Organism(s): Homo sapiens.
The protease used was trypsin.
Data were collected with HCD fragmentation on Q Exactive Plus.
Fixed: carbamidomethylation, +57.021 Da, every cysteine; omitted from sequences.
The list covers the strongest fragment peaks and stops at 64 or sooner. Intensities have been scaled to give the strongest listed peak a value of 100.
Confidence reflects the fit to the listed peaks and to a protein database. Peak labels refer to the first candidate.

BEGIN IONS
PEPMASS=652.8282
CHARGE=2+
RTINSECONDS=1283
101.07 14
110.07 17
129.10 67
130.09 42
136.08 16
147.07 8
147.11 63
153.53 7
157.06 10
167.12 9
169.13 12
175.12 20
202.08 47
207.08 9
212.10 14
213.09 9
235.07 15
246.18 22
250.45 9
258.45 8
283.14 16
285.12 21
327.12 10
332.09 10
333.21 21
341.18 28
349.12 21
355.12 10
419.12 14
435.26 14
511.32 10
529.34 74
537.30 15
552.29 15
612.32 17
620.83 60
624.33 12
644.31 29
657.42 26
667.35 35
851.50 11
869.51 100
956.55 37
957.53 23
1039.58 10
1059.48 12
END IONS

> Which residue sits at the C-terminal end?
It is lysine (K).

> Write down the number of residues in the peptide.
Length: 12 residues.

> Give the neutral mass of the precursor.
It comes to 1303.642 Da, via (m/z − 1.00728) × 2.

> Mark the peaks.
147.11,y1
246.18,y2
333.21,y3
529.34,y5
657.42,y6
869.51,y8
435.26,y8++
956.55,y9
552.29,y10++
202.08,b2
349.12,b3
1059.48,b10
129.10,y1-H2O
130.09,y1-NH3
511.32,y5-H2O
851.50,y8-H2O
1039.58,y10-CH4SO
285.12,b3-CH4SO
332.09,b3-NH3
419.12,b4-NH3
620.83,p-CH4SO++
644.31,p-NH3++
207.08,M(ox)S-CO internal
213.09,PD internal
235.07,M(ox)S internal
341.18,PDK internal

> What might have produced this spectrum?
1) SNM(ox)SPDKPVSVK (0.99)

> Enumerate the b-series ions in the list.
b2, b3 and b10.

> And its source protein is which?
Isoform 3 of Sodium bicarbonate cotransporter 3 (SLC4A7, Q9Y6M7-3), residues 1007 to 1018 (not unique: other genes encoding it, 3).

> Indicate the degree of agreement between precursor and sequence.
Error in ppm: -1.8 (calculated m/z 652.8294).

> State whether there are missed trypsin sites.
There are none.